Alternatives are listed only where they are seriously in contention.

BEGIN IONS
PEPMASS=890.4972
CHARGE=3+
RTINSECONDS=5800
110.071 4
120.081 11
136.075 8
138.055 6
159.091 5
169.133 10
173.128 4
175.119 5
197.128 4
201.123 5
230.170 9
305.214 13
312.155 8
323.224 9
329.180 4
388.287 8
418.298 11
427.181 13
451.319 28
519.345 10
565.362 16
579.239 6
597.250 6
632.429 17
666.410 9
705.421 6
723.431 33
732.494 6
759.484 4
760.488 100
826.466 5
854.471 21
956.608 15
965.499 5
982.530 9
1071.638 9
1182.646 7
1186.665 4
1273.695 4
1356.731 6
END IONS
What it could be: {"[TMTpro]-LTLQPVDNSTISLQMGTNK[TMTpro] as its M+1 isotope": "moderate", "[TMTpro]-LTLQPVDN[Deamidated]STISLQMGTNK[TMTpro]": "very weak"}
From protein: Calponin-3 (CNN3, Q15417); Observed mass: 2668.470 Da (M+1 peak)
Identified fragments for the leading candidate:
169.133 → PV-CO internal
173.128 → IS-CO internal
197.128 → PV internal
201.123 → IS internal
305.214 → tag ion
312.155 → PVD internal
329.180 → SLQ internal
418.298 → b(1)
451.319 → y(1)
519.345 → b(2)
565.362 → y(2)
632.429 → b(3)
666.410 → y(3)
705.421 → y(4)-H2O
723.431 → y(4)
732.494 → a(4)
760.488 → b(4)
854.471 → y(5)
956.608 → b(6)
965.499 → y(6)-NH3
982.530 → y(6)
1071.638 → b(7)
1182.646 → y(8)
1356.731 → b(10)-NH3

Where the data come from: The sample material stems from Homo sapiens. Proteolytic enzyme: trypsin. These are HCD spectra acquired on Orbitrap Exploris 480.